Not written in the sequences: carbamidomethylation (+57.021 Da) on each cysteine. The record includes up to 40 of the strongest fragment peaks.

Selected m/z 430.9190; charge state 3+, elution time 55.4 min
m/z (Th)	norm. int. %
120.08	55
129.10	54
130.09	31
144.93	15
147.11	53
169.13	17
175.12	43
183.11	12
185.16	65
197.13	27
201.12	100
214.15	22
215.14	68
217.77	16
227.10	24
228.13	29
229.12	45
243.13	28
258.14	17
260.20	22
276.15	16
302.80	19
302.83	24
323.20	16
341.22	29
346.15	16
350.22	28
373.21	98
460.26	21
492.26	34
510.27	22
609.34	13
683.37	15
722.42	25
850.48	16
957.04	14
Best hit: VELVQIVHPEK, 99%
Modifications: none
Error: +0.6 ppm
Matched intensity: 63%
Bond coverage: 8 of 10
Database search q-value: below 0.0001
Species: Proteus mirabilis
Peaks accounted for:
- y1 +K, 147.11
- y2 +E, 276.15
- y3 +P, 373.21
- y4 +H, 510.27
- y5 +V, 609.34
- y6 +I, 722.42
- y7 +Q, 850.48
- b2 +VE, 229.12
- y1-H2O, 129.10
- y1-NH3, 130.09
- y2-H2O, 258.14
- y4-H2O, 492.26
- a2, 201.12
- int EL-CO, 215.14
- int PE, 227.10
- int VQ, 228.13
- int EL, 243.13
- int LVQ, 341.22
- int IVH, 350.22

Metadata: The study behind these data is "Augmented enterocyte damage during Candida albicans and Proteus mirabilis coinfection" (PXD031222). Species listed for the study: Candida albicans and Proteus mirabilis HI4320. Sample details: strain: HI4320; medium: KBM cell culture medium; treatment: none (unconditioned medium); time: 5 h. Protein cleavage by trypsin. Note that the instrument was Q Exactive HF.